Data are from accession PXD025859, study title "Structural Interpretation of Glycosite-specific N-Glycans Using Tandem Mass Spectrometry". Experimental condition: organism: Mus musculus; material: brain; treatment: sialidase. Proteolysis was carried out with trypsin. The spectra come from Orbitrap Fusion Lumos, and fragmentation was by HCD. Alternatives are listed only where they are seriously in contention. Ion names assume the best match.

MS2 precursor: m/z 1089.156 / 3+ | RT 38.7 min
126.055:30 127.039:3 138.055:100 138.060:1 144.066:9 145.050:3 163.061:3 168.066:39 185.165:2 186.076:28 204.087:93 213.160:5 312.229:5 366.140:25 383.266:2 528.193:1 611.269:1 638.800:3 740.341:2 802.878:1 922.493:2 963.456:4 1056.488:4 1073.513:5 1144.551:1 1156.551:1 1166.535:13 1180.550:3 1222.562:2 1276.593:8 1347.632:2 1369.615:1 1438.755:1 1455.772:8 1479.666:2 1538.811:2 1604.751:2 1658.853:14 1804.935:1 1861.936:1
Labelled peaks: 1073.51 y10, 1144.55 y11 +A, 213.16 b2 +VL, 312.23 b3 +V, 383.27 b4 +A, 922.49 b9, 1056.49 y10-NH3, 185.17 a2, 138.06 HexNAc fragment, 144.07 HexNAc fragment, 168.07 HexNAc-2H2O, 186.08 HexNAc-H2O, 204.09 HexNAc, 366.14 HexHexNAc, 528.19 Hex2HexNAc, 1455.77 Y0, 1658.85 Y1, 1861.94 Y2, 611.27 internal PPSEEA
Plausible peptides:
#1 VLVAPPSEEANTTK with an N-glycan of about 1810 Da, composition not settled (prob. 0.90)
Observed mass: 3264.446 Da